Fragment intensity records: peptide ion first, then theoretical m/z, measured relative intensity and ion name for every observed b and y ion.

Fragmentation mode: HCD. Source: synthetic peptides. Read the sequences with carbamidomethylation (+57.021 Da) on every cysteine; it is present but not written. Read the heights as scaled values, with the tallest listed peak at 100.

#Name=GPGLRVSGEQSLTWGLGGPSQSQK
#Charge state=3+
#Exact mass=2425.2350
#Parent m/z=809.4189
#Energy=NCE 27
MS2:
(147.1128 13)(y(1)) (155.0815 8)(b(2)) (212.1030 4)(b(3)) (275.1714 8)(y(2)) (362.2034 15)(y(3)) (479.7513 3)(y(10)++) (491.2592 5)(b(10)++) (534.7753 12)(b(11)++) (572.7909 6)(y(11)++) (580.3566 5)(b(6))
(591.3173 4)(b(12)++) (641.8411 17)(b(13)++) (674.3468 18)(y(6)) (731.3682 39)(y(7)) (763.3915 11)(b(15)++) (788.3897 100)(y(8)) (819.9335 4)(b(16)++) (848.4443 5)(b(17)++) (853.4526 9)(b(9)) (880.4341 4)(y(17)++)
(901.4738 31)(y(9)) (958.4952 70)(y(10)) (981.5112 11)(b(10)) (1068.5432 10)(b(11)) (1144.5746 26)(y(11)) (1181.6273 16)(b(12)) (1245.6222 21)(y(12)) (1282.6750 14)(b(13)) (1468.7543 3)(b(14)) (1525.7758 5)(b(15))

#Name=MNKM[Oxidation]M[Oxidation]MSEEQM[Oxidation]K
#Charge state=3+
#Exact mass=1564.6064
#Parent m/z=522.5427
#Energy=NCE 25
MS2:
(147.1128 13)(y(1)) (246.0907 11)(b(2)) (334.6319 15)(b(5)++) (400.1521 9)(b(6)++) (422.2068 9)(y(3)) (443.6681 6)(b(7)++) (508.1894 7)(b(8)++) (521.2211 7)(b(4)) (523.2036 51)(y(8)++) (551.2494 21)(y(4))
(660.7687 51)(y(10)++) (668.2565 10)(b(5)) (680.2920 22)(y(5)) (717.7902 100)(y(11)++) (767.3240 33)(y(6)) (898.3645 10)(y(7))

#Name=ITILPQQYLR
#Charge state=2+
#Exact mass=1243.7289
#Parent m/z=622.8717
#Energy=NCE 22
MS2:
(175.1190 3)(y(1)) (215.1390 19)(b(2)) (288.2030 2)(y(2)) (328.2231 27)(b(3)) (402.7218 20)(y(6)++) (441.3072 28)(b(4)) (451.2664 1)(y(3)) (459.2638 11)(y(7)++) (515.8058 13)(y(8)++) (566.3297 6)(y(9)++)
(579.3250 3)(y(4)) (707.3835 3)(y(5)) (804.4363 100)(y(6)) (917.5203 20)(y(7)) (1030.6044 14)(y(8)) (1131.6521 2)(y(9))

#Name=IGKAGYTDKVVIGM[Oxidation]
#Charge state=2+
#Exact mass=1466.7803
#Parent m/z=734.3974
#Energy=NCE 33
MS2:
(166.0532 58)(y(1)) (171.1128 7)(b(2)) (223.0747 100)(y(2)) (299.2078 18)(b(3)) (336.1588 36)(y(3)) (370.2449 48)(b(4)) (427.2664 10)(b(5)) (435.2272 9)(y(4)) (467.7533 7)(b(9)++) (517.2875 20)(b(10)++)
(534.2956 2)(y(5)) (566.8217 24)(b(11)++) (590.3297 16)(b(6)) (623.3637 11)(b(12)++) (649.3447 13)(y(12)++) (651.8745 3)(b(13)++) (662.3906 5)(y(6)) (677.8554 13)(y(13)++) (691.3774 6)(b(7)) (777.4175 5)(y(7))
(806.4043 10)(b(8)) (878.4652 11)(y(8)) (934.4993 13)(b(9)) (1033.5676 19)(b(10)) (1041.5286 5)(y(9)) (1098.5499 12)(y(10)) (1132.6361 38)(b(11)) (1169.5870 13)(y(11)) (1245.7201 16)(b(12)) (1302.7416 3)(b(13))

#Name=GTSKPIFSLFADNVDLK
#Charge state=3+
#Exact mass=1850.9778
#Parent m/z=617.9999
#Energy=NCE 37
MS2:
(147.1128 27)(y(1)) (159.0764 11)(b(2)) (260.1969 59)(y(2)) (374.2034 6)(b(4)) (375.2238 47)(y(3)) (409.7240 3)(b(8)++) (461.2375 5)(y(8)++) (471.2562 2)(b(5)) (474.2922 15)(y(4)) (561.2955 2)(y(10)++)
(584.3402 27)(b(6)) (588.3351 34)(y(5)) (703.3621 69)(y(6)) (731.4086 21)(b(7)) (774.3992 100)(y(7)) (818.4407 45)(b(8)) (921.4677 70)(y(8)) (931.5247 26)(b(9)) (1034.5516 6)(y(9)) (1078.5931 2)(b(10))
(1121.5837 5)(y(10))

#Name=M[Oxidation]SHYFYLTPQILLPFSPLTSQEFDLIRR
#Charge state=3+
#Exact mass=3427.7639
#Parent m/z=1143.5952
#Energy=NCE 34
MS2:
(175.1190 52)(y(1)) (279.1977 20)(y(4)++) (372.1336 69)(b(3)) (535.1970 65)(b(4)) (557.3882 71)(y(4)) (642.7896 7)(b(10)++) (682.2654 42)(b(5)) (737.9042 28)(y(12)++) (819.4835 9)(y(6)) (845.3287 33)(b(6))
(903.4809 88)(y(15)++) (958.4128 30)(b(7)) (960.0229 16)(y(16)++) (1016.5649 17)(y(17)++) (1059.4604 37)(b(8)) (1163.6167 10)(y(9)) (1185.6626 100)(y(20)++) (1236.1865 38)(y(21)++) (1292.7285 24)(y(22)++) (1374.2601 38)(y(23)++)
(1447.7944 38)(y(24)++) (1474.8013 11)(y(12)) (1805.9545 14)(y(15))

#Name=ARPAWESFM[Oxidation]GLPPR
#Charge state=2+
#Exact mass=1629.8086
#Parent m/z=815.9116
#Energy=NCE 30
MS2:
(175.1190 83)(y(1)) (228.1455 97)(b(2)) (272.1717 14)(y(2)) (369.2245 65)(y(3)) (702.3425 60)(y(12)++) (711.3573 53)(b(6)) (798.3893 49)(b(7)) (920.4658 38)(y(8)) (1262.5986 58)(b(11)) (1403.6776 100)(y(12))

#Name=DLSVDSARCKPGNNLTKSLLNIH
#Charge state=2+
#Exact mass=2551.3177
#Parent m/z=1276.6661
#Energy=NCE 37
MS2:
(156.0768 100)(y(1)) (229.1183 18)(b(2)) (269.1608 29)(y(2)) (316.1503 22)(b(3)) (383.2037 22)(y(3)) (496.2878 19)(y(4)) (530.2457 5)(b(5)) (609.3719 4)(y(5)) (696.4039 11)(y(6)) (757.8544 4)(b(14)++)
(824.4988 6)(y(7)) (844.4159 16)(b(8)) (925.5466 5)(y(8)) (928.9678 14)(b(17)++) (972.4838 11)(b(18)++) (1004.4466 10)(b(9)) (1012.0469 8)(y(18)++) (1029.0259 13)(b(19)++) (1038.6306 5)(y(9)) (1085.5679 12)(b(20)++)
(1132.5415 40)(b(10)) (1142.5894 24)(b(21)++) (1199.1313 5)(b(22)++)

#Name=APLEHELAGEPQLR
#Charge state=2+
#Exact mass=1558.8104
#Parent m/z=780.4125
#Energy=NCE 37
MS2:
(169.0972 39)(b(2)) (175.1190 31)(y(1)) (282.1812 16)(b(3)) (288.2030 6)(y(2)) (411.2238 15)(b(4)) (416.2616 2)(y(3)) (513.3143 99)(y(4)) (548.2827 14)(b(5)) (575.3042 19)(y(10)++) (639.8255 3)(y(11)++)
(642.3569 6)(y(5)) (677.3253 24)(b(6)) (693.3566 2)(b(13)++) (699.3784 55)(y(6)) (744.8939 10)(y(13)++) (770.4155 78)(y(7)) (790.4094 11)(b(7)) (861.4465 5)(b(8)) (883.4996 100)(y(8)) (918.4680 3)(b(9))
(1012.5422 87)(y(9)) (1047.5105 5)(b(10)) (1149.6011 58)(y(10)) (1278.6437 25)(y(11)) (1391.7278 15)(y(12))

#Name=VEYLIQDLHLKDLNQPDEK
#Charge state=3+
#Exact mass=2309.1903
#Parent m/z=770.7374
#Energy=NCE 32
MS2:
(147.1128 14)(y(1)) (229.1183 100)(b(2)) (276.1554 27)(y(2)) (392.1816 47)(b(3)) (488.2351 62)(y(4)) (505.2657 13)(b(4)) (616.2937 7)(y(5)) (668.8464 12)(y(11)++) (725.3884 19)(y(12)++) (782.9019 18)(y(13)++)
(843.4207 14)(y(7)) (846.9312 38)(y(14)++) (903.4733 83)(y(15)++) (958.4476 18)(y(8)) (960.0153 39)(y(16)++) (960.5149 38)(b(16)++) (1041.5470 56)(y(17)++) (1086.5426 20)(y(9)) (1106.0682 9)(y(18)++) (1199.6266 13)(y(10))
(1336.6855 11)(y(11))

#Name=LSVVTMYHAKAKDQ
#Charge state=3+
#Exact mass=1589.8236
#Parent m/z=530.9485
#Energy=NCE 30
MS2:
(147.0764 95)(y(1)) (201.1234 41)(b(2)) (262.1034 13)(y(2)) (300.1918 8)(b(3)) (390.1983 7)(y(3)) (399.2169 9)(y(7)++) (399.2602 2)(b(4)) (461.2354 8)(y(4)) (466.2390 2)(b(8)++) (480.7485 14)(y(8)++)
(546.2687 15)(y(9)++) (589.3304 12)(y(5)) (596.7926 100)(y(10)++) (646.3268 95)(y(11)++) (660.3675 16)(y(6)) (695.8610 59)(y(12)++) (722.8845 2)(b(13)++) (739.3770 70)(y(13)++) (797.4265 13)(y(7)) (931.4706 2)(b(8))
(960.4897 11)(y(8)) (1091.5303 4)(y(9)) (1192.5779 6)(y(10))

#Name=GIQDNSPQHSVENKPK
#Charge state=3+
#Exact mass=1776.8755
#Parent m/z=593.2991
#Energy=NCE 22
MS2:
(171.1128 27)(b(2)) (244.1656 1)(y(2)) (299.1714 13)(b(3)) (401.2269 1)(y(7)++) (414.1983 3)(b(4)) (469.7563 1)(y(8)++) (486.3035 1)(y(4)) (528.2413 2)(b(5)) (532.7414 1)(b(10)++) (533.7856 1)(y(9)++)
(582.3120 18)(y(10)++) (615.2733 2)(b(6)) (615.3461 2)(y(5)) (625.8280 13)(y(11)++) (682.8495 16)(y(12)++) (714.4145 1)(y(6)) (740.3630 66)(y(13)++) (767.8658 1)(b(14)++) (801.4465 1)(y(7)) (804.3923 100)(y(14)++)
(816.3923 1)(b(15)++) (840.3846 1)(b(8))

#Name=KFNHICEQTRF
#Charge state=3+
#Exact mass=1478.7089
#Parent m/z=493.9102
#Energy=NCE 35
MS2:
(166.0863 50)(y(1)) (264.1399 18)(b(4)++) (276.1707 5)(b(2)) (320.6819 5)(b(5)++) (322.1874 8)(y(2)) (400.6972 6)(b(6)++) (420.6871 10)(y(6)++) (423.2350 21)(y(3)) (465.2185 7)(b(7)++) (477.2291 7)(y(7)++)
(527.2725 68)(b(4)) (529.2478 8)(b(8)++) (545.7585 41)(y(8)++) (551.2936 34)(y(4)) (602.7800 30)(y(9)++) (640.3566 6)(b(5)) (676.3142 44)(y(10)++) (680.3362 44)(y(5)) (840.3669 100)(y(6)) (953.4509 23)(y(7))
(1090.5099 4)(y(8))